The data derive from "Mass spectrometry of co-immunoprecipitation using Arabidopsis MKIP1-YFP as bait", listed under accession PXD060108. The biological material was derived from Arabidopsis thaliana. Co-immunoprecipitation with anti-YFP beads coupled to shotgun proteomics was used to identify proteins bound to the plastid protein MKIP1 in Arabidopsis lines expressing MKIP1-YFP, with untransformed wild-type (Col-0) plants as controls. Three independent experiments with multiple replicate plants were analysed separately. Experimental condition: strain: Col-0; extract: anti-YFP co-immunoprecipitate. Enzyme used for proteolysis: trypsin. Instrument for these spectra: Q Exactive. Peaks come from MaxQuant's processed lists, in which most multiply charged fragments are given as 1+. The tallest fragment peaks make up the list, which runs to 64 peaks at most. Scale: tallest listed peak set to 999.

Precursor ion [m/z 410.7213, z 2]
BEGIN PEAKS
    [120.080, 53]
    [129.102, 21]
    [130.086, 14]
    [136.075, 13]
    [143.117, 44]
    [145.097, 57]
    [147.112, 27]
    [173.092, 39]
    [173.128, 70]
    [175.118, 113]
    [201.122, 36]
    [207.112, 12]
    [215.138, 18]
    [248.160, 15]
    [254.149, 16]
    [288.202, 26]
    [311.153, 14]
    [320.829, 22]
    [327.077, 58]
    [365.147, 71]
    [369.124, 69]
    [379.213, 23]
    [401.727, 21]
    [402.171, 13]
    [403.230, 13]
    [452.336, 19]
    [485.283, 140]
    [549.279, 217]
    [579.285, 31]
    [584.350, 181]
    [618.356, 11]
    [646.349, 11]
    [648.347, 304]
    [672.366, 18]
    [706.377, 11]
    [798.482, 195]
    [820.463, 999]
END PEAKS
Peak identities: a2+ 145.10, b2+ 173.09, y1+ 175.12, b3-H2O+ 254.15, y2+ 288.20, y4-CH4SO+ 485.28, y4+ 549.28, y5-CH4SO+ 584.35, y5+ 648.35
Match: ATVNM[+15.9949]LR (98%)
Modified residues: oxidation on M5; Formula: C33H61N11O11S; Error: +0.9 ppm; Intensity explained: 36%; Backbone bonds with an ion: 4 of 6